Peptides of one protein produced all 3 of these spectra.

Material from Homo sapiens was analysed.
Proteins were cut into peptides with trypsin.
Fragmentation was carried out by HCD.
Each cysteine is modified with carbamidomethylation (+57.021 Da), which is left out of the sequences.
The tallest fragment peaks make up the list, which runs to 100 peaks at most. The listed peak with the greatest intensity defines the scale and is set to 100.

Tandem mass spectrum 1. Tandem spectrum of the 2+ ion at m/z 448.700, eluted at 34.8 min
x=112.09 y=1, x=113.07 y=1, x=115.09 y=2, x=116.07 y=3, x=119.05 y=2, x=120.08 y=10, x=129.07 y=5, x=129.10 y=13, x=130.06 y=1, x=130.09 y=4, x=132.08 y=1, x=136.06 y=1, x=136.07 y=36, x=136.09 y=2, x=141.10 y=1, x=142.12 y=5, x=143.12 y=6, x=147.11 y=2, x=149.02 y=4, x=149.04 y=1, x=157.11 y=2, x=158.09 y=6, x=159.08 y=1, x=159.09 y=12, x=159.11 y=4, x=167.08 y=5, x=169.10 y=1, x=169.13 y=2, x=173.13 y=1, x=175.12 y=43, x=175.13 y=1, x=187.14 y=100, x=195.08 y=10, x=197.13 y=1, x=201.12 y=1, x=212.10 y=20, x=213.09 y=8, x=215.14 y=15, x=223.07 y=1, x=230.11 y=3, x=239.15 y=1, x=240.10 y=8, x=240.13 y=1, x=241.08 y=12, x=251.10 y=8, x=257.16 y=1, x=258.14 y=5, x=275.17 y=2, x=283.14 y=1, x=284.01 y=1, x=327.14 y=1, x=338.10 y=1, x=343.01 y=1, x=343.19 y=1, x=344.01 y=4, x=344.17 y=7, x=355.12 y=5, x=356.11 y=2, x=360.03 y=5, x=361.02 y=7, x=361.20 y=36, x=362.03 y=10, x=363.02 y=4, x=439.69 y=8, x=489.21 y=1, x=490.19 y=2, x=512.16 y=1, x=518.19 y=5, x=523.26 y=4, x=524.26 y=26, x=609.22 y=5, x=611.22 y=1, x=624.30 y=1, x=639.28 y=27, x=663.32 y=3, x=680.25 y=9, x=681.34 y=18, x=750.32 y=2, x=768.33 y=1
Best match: QEDYWR, 90%
Matched peaks:
112.09,imm R-NH3
136.07,imm Y
157.11,y1-H2O
158.09,y1-NH3
159.09,imm W
175.12,y1
230.11,a2
240.10,b2-H2O
241.08,b2-NH3
343.19,y2-H2O
344.17,y2-NH3
355.12,b3-H2O
356.11,b3-NH3
361.20,y2
439.69,parent-H2O²⁺
518.19,b4-H2O
524.26,y3
639.28,y4
750.32,y5-H2O
768.33,y5

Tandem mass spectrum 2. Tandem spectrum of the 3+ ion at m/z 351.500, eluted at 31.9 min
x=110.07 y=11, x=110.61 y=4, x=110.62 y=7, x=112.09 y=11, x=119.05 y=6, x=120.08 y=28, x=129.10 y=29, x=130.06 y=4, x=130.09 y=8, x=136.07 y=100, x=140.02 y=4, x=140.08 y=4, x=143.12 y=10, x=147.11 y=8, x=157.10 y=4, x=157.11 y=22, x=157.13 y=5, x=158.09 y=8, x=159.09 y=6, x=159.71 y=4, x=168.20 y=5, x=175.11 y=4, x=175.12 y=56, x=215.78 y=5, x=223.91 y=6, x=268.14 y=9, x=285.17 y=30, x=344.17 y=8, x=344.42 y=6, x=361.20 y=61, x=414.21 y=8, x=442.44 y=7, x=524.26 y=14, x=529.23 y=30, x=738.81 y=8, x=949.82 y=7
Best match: RQEDYWR, 99%
Matched peaks:
112.09,imm R-NH3
136.07,imm Y
157.11,y1-H2O
158.09,y1-NH3
159.09,imm W
175.12,y1
268.14,b2-NH3
285.17,b2
344.17,y2-NH3
361.20,y2
414.21,b3
524.26,y3
529.23,b4

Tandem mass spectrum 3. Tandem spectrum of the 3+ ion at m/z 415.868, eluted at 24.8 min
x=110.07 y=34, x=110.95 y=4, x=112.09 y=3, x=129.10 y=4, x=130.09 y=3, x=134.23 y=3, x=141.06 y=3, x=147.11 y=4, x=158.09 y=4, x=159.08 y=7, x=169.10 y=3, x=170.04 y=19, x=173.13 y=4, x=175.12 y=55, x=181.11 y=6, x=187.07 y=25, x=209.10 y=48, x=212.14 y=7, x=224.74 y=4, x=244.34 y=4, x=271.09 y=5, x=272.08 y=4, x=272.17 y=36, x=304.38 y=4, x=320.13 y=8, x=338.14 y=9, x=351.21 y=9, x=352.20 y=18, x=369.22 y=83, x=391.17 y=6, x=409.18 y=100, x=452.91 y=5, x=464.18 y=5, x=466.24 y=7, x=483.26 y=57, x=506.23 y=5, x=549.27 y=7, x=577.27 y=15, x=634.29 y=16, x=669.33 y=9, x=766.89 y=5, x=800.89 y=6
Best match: HAEAPAGENPPR, 99%
Matched peaks:
110.07,imm H
112.09,imm R-NH3
158.09,y1-NH3
159.08,int GE-CO
169.10,int AP
175.12,y1
181.11,a2
187.07,int GE
209.10,b2
272.17,y2
320.13,b3-H2O
338.14,b3
351.21,y3-H2O
352.20,y3-NH3
369.22,y3
391.17,b4-H2O
409.18,b4
466.24,y4-NH3
483.26,y4
506.23,b5
549.27,a6
577.27,b6
634.29,b7
669.33,y6

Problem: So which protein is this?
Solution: Capping protein-inhibiting regulator of actin dynamics (CRACD, Q6ZU35).

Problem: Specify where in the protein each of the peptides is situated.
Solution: RQEDYWR (223-229), QEDYWR (224-229), HAEAPAGENPPR (629-640).

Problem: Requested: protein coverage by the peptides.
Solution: A total of 19 of 1233 residues (2%).